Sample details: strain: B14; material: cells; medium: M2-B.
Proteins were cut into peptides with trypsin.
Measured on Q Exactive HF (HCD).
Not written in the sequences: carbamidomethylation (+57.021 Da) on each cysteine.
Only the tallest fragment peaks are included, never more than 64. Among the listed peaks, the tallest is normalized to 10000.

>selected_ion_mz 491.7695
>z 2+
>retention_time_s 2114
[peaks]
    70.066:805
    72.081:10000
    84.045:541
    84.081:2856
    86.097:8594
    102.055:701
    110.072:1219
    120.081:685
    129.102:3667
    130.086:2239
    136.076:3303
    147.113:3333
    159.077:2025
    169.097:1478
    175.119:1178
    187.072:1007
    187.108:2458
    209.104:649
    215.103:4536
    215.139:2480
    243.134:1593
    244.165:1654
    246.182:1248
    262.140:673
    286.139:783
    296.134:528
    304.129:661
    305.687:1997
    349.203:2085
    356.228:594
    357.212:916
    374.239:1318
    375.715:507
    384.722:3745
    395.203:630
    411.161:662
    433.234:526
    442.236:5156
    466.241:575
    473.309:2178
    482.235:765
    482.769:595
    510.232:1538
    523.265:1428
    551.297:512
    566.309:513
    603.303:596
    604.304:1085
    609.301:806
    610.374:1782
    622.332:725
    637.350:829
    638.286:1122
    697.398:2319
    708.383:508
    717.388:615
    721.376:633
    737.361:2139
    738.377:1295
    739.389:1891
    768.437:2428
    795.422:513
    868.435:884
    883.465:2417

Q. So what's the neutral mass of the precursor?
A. The neutral mass is 981.524 Da, from (m/z − 1.00728) × 2.

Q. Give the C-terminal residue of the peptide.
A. The residue is lysine (K).

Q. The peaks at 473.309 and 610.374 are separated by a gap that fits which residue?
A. They sit 137.065 apart, and that matches histidine (H) (residue mass 137.059).

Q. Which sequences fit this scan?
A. VDASHVQVK
Confidence: very high
Other possibilities: none

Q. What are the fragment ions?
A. 147.113 y1 | 246.182 y2 | 374.239 y3 | 473.309 y4 | 610.374 y5 | 305.687 y5++ | 697.398 y6 | 349.203 y6++ | 768.437 y7 | 384.722 y7++ | 883.465 y8 | 442.236 y8++ | 215.103 b2 | 286.139 b3 | 510.232 b5 | 609.301 b6 | 737.361 b7 | 129.102 y1-H2O | 130.086 y1-NH3 | 356.228 y3-H2O | 357.212 y3-NH3 | 375.715 y7-H2O++ | 433.234 y8-H2O++ | 187.108 a2 | 482.235 a5 | 482.769 precursor-H2O++ | 159.077 int. AS | 187.072 int. DA | 296.134 int. ASH | 395.203 int. ASHV | 411.161 int. DASH | 72.081 immonium V | 84.045 immonium Q-NH3 | 84.081 immonium K-NH3 | 110.072 immonium H

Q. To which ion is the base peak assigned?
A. The peak at m/z 72.081 comes from immonium V, that is, the immonium ion of valine.

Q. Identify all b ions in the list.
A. b2, b3, b5, b6 and b7.

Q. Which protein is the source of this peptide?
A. beta-galactosidase (PBR_1965, D8DWD5), residues 278 to 286.

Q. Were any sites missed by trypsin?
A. None were missed.